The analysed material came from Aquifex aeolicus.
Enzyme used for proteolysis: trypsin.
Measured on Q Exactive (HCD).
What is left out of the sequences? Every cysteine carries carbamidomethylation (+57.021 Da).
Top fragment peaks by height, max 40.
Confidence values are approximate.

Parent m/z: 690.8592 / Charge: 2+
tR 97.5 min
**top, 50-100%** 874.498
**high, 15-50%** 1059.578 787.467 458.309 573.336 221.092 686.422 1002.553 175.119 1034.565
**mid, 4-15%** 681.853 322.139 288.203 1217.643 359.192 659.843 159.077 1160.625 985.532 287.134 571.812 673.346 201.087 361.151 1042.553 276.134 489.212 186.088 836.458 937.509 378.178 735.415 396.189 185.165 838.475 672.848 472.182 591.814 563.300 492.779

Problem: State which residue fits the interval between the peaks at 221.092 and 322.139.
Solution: The match is threonine (T): gap 101.047, residue mass 101.048.

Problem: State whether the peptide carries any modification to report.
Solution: No, none to report.

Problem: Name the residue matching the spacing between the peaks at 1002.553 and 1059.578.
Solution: Observed difference: 57.025. Matching residue: glycine (G). Residue mass: 57.021.

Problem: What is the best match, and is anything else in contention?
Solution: YGTGQSTIDGILR - near certain

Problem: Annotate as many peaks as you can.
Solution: int. GT = 159.077, y1 = 175.119, int. GQ = 186.088, b2 = 221.092, int. TGQ = 287.134, y2 = 288.203, b3 = 322.139, b4-H2O = 361.151, y4 = 458.309, b5-H2O = 489.212, y9-H2O^2+ = 492.779, y11-H2O^2+ = 571.812, y5 = 573.336, precursor-H2O^2+ = 681.853, y6 = 686.422, y7 = 787.467, y8 = 874.498, y9-NH3 = 985.532, y9 = 1002.553, y10-NH3 = 1042.553, y10 = 1059.578, y11 = 1160.625, y12 = 1217.643